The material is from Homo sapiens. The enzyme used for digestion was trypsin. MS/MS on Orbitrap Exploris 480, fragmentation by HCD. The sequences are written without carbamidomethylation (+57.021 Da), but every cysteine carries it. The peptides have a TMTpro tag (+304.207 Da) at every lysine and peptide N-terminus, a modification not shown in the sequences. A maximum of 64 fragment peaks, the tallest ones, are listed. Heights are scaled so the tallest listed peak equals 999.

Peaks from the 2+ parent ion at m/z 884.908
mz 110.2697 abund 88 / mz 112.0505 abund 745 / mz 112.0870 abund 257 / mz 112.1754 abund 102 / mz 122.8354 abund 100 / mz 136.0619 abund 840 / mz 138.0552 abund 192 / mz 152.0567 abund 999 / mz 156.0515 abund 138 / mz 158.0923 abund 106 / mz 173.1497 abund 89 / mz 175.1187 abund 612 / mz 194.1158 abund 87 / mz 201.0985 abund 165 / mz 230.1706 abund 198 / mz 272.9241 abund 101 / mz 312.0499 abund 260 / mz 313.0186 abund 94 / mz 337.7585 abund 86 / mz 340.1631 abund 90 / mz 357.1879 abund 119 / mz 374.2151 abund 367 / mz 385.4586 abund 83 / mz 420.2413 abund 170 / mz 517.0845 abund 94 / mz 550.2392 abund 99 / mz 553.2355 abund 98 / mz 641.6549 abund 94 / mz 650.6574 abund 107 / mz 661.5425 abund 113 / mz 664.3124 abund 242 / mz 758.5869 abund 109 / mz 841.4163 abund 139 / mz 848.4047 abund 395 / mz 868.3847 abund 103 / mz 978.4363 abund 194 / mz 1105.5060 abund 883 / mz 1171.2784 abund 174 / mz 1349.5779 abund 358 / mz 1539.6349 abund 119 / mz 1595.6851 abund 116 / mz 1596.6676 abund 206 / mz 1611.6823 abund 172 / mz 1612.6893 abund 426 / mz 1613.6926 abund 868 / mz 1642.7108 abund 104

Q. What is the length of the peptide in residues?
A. It contains 13 residues.

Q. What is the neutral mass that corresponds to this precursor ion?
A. From (m/z − 1.00728) × 2 we get 1767.801 Da.

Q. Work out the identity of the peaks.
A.
175.1187: y1
550.2392: y4
848.4047: y7
1105.5060: y10
1349.5779: y12
420.2413: b1
664.3124: b3
978.4363: b7
158.0923: y1-NH3
112.0870: imm(R-NH3)

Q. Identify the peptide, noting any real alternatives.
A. DEDAGEGIQCSQR
Confidence: 99%
Close rivals: none found

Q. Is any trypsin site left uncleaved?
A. No missed cleavages.

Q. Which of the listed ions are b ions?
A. b1, b3 and b7.

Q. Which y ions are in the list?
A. y1, y4, y7, y10 and y12.

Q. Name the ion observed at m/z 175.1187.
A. Peak m/z 175.1187 -> y1: the last residue (R), charge 1+.